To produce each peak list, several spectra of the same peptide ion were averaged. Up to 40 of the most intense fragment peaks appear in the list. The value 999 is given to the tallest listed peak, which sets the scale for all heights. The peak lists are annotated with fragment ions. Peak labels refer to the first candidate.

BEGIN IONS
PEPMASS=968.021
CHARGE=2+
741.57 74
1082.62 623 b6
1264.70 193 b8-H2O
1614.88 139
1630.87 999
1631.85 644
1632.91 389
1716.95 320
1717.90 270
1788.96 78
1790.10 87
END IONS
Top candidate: (+304.21)-YEENLELSMAK(+304.21) - 60%

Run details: The sample material stems from Arabidopsis thaliana. Tandem mass spectra were obtained by CID. The fragment scans are low resolution (about ±0.5 m/z).